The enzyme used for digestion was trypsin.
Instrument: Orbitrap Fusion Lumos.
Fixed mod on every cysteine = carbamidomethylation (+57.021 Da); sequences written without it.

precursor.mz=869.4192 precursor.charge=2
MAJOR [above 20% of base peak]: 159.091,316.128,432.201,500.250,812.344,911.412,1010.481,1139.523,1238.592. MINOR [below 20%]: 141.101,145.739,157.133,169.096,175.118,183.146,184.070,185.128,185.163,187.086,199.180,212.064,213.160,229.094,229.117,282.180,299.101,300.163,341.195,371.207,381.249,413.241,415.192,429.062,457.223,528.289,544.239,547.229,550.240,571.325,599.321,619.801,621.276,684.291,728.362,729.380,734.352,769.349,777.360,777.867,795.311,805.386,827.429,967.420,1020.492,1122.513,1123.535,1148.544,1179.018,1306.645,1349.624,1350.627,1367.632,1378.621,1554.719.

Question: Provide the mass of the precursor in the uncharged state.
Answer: 1736.824 Da, which is the difference m/z − 1.00728 multiplied by 2.

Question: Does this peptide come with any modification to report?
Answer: No, none.

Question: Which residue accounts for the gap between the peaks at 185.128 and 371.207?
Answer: gap=186.079; residue=tryptophan (W); residue mass=186.079

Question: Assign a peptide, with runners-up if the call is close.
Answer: {"ALWEVEVVQHDPCR": 0.99}

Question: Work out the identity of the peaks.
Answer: 157.133: a2 | 159.091: W immonium | 175.118: y1 | 185.128: b2 | 229.117: int EV | 316.128: int WE | 371.207: b3 | 432.201: y3 | 500.250: b4 | 544.239: int WEVE | 547.229: y4 | 571.325: a5 | 599.321: b5 | 619.801: y10(2+) | 684.291: y5 | 728.362: b6 | 777.360: y12(2+) | 777.867: y12(2+) M+1 | 795.311: y6-NH3 | 812.344: y6 | 827.429: b7 | 911.412: y7 | 1010.481: y8 | 1139.523: y9 | 1238.592: y10 | 1306.645: b11 | 1349.624: y11-H2O | 1350.627: y11-H2O M+1 | 1367.632: y11